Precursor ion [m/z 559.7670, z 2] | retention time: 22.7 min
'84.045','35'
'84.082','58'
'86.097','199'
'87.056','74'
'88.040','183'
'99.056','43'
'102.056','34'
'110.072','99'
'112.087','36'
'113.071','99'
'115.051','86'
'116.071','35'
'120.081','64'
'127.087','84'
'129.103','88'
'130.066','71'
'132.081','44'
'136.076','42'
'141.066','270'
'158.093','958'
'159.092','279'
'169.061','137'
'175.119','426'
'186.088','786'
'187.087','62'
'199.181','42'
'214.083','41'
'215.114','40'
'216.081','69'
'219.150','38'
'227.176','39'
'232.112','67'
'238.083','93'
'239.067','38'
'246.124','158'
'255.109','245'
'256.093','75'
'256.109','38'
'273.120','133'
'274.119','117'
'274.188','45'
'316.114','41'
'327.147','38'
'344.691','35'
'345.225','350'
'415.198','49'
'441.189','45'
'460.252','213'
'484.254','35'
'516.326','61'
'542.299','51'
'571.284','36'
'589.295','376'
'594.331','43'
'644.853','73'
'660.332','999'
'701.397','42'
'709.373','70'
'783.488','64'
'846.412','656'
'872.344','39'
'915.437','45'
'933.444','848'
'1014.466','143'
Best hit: NASWAEDAVR
Assignment confidence: 99%
Molecular formula: C47H71N15O17
Calculated monoisotopic mass: 1117.5152 Da
Mass error: +3.8 ppm
Share of listed intensity explained: 75%
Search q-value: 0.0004
Fragment annotation: y1 +R (175.12), y2 +V (274.19), y3 +A (345.23), y4 +D (460.25), y5 +E (589.30), y6 +A (660.33), y7 +W (846.41), y8 +S (933.44), b2 +NA (186.09), b3 +S (273.12), y5-H2O (571.28), y7-NH3++ (415.20), y8-H2O (915.44), b2-NH3 (169.06), b3-H2O (255.11), b3-NH3 (256.09), b4-H2O (441.19), a1 (87.06), a2 (158.09), internal SW-CO (246.12), internal SW-H2O (256.11), internal SW (274.12), internal AED (316.11), immonium E-H2O (84.05), immonium D (88.04), immonium E (102.06), immonium R-NH3 (112.09), immonium W (159.09)

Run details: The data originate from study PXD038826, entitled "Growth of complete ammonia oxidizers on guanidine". Organism of origin: Candidatus Nitrospira inopinata. Cells lysed in urea/thiourea, reduced with DTT, alkylated with iodoacetamide, trypsin digested, desalted on C18 ZipTips; nanoLC-MS on Q Exactive HF, Orbitrap MS 350-1550 m/z at 120,000 resolution. Protease used: trypsin. The peptide ions were fragmented by HCD; the mass spectrometer was Q Exactive HF.